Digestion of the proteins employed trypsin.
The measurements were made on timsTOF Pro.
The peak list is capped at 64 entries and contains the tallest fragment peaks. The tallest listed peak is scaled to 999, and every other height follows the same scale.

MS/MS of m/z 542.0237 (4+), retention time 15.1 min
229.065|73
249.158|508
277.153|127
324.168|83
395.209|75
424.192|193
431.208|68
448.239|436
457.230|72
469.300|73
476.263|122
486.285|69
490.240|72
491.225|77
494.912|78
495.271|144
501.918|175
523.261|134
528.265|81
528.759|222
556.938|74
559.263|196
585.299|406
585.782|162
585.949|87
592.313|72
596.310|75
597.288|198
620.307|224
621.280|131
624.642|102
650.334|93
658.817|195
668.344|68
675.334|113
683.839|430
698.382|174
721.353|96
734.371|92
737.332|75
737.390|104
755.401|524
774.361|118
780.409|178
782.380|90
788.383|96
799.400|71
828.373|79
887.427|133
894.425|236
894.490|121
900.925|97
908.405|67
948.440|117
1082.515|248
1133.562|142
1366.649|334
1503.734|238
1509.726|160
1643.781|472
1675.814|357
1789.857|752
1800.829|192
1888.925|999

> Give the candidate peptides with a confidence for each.
1. YIVNTAHPVDGGWGLHSVDK | 0.99

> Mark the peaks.
448.239  y4
585.299  y5
698.382  y6
755.401  y7
528.265  y10^2
585.782  y11^2
683.839  y13^2
1503.734  y14
501.918  y14^3
1675.814  y16
1789.857  y17
597.288  y17^3
1888.925  y18
277.153  b2
799.400  b7
431.208  y4-NH3
737.390  y7-H2O
675.334  y13-NH3^2
782.380  b7-NH3
894.425  b17-NH3^2
249.158  a2
324.168  int(HSV)
424.192  int(NTAH)